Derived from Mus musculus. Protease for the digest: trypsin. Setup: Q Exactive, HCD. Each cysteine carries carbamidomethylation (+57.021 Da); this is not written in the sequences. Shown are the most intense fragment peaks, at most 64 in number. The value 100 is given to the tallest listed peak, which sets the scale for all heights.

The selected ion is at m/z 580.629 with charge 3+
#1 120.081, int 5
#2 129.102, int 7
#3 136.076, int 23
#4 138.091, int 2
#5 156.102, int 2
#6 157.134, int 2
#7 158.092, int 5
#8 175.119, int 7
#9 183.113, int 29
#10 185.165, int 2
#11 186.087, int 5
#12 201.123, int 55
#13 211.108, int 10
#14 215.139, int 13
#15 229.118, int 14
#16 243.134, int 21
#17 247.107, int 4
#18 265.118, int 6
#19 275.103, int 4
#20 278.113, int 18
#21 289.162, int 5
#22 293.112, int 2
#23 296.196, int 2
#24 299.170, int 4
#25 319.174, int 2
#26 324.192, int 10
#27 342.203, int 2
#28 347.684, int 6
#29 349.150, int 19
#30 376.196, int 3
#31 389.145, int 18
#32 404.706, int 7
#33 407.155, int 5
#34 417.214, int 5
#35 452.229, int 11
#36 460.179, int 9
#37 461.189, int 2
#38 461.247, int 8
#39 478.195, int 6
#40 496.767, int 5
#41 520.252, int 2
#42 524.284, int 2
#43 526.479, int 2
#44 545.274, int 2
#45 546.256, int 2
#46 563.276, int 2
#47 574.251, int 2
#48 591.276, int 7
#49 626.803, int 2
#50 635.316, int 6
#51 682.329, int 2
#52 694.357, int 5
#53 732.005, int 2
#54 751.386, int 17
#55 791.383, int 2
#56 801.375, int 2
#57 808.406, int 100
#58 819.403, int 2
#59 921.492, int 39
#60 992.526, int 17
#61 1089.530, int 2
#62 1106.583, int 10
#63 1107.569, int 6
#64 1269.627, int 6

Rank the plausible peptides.
#1 EVLEYNALGGK[+114.0429]YNR (confidence 99%)

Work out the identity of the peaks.
175.119 = y1 | 289.162 = y2 | 452.229 = y3 | 694.357 = y4 | 347.684 = y4^2 | 751.386 = y5 | 376.196 = y5^2 | 808.406 = y6 | 404.706 = y6^2 | 921.492 = y7 | 461.247 = y7^2 | 992.526 = y8 | 496.767 = y8^2 | 1106.583 = y9 | 1269.627 = y10 | 635.316 = y10^2 | 229.118 = b2 | 342.203 = b3 | 158.092 = y1-17 | 791.383 = y6-17 | 1089.530 = y9-17 | 545.274 = y9-17^2 | 626.803 = y10-17^2 | 211.108 = b2-18 | 324.192 = b3-18 | 801.375 = b7-18 | 201.123 = a2 | 186.087 = int NA | 215.139 = int LE-28 | 243.134 = int LE | 265.118 = int EY-28 | 275.103 = int EY-18 | 278.113 = int YN | 293.112 = int EY | 299.170 = int NAL | 349.150 = int YNA | 389.145 = int EYN-18 | 407.155 = int EYN | 478.195 = int EYNA | 520.252 = int K[+114.0429]YN | 136.076 = immonium Y

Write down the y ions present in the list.
y1, y2, y3, y4, y5, y6, y7, y8, y9 and y10.

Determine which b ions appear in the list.
b2 and b3.

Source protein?
Farnesyl pyrophosphate synthase (Fdps, Q920E5), residues 47 to 60.

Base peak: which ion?
That peak, m/z 808.406, is y6: the last 6 residues (GGKYNR), charge 1+.